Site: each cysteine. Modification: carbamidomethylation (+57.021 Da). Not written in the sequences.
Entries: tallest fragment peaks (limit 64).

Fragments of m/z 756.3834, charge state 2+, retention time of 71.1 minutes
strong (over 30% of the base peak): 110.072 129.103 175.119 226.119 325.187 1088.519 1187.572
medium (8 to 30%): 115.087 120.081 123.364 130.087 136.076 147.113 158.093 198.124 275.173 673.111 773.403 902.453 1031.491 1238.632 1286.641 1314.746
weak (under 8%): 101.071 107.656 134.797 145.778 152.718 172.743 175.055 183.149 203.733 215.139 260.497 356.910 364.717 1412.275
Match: PQVVGEEHYQVAR [very strong, 99%]
Elemental formula: C66H102N20O21
Calculated monoisotopic mass: 1510.7528 Da
Error: -0.4 ppm
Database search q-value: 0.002
Source protein: ATP synthase subunit beta (atpD, Q7WEM9)
Protein positions: 352-364
Organism: Bordetella bronchiseptica
Measured neutral mass: 1510.752 Da
Order taken from the database: P1-Q2, H8-A12
Ions assigned: 101.071 imm(Q), 110.072 imm(H), 136.076 imm(Y), 158.093 y1-NH3+, 175.119 y1+, 198.124 a2+, 226.119 b2+, 325.187 b3+, 773.403 y6+, 902.453 y7+, 1031.491 y8+, 1088.519 y9+, 1187.572 y10+, 1286.641 y11+

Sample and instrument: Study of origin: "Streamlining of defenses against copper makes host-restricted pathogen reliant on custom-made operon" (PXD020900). Sampled organism(s): Bordetella bronchiseptica. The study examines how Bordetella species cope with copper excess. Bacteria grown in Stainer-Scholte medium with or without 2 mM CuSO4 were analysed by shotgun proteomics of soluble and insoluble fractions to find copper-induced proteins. Sample conditions: material: cells; medium: Stainer-Scholte medium. The protease here was trypsin. Mass spectrometer: Q Exactive.